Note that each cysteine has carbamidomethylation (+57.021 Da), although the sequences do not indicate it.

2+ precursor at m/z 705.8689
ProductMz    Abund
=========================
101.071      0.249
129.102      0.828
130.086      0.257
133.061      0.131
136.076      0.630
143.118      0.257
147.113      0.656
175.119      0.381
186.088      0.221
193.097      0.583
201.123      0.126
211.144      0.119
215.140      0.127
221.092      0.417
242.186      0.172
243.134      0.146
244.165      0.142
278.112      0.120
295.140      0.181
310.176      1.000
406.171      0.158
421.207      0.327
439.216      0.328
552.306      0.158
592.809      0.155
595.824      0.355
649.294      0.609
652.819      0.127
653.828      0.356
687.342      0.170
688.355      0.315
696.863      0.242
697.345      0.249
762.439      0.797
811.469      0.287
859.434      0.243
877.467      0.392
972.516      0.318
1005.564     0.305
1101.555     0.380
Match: GYGQKDPLIEYK, weak / GYGQKDPLLEYK, weak
Leucine and isoleucine cannot be told apart here.
Precursor neutral mass: 1409.723 Da
Labelled peaks for the first candidate: 101.07 imm Q, 129.10 y1-H2O, 130.09 y1-NH3, 136.08 imm Y, 147.11 y1, 186.09 int. GQ, 193.10 a2, 211.14 int. PL, 215.14 int. IE-CO, 221.09 b2, 243.13 int. IE, 278.11 b3, 310.18 y2, 406.17 b4, 421.21 y3-H2O, 439.22 y3, 552.31 y4, 595.82 y10^2, 649.29 b6, 696.86 parent-H2O^2, 697.35 parent-NH3^2, 762.44 y6, 859.43 b8, 877.47 y7, 972.52 b9, 1005.56 y8, 1101.56 b10

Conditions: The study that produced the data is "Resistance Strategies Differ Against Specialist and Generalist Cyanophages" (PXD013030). Recorded for this sample: organism: Synechococcus; treatment: cyanophage infection. The enzyme used for digestion was trypsin. The spectra come from Q Exactive, and fragmentation was by HCD.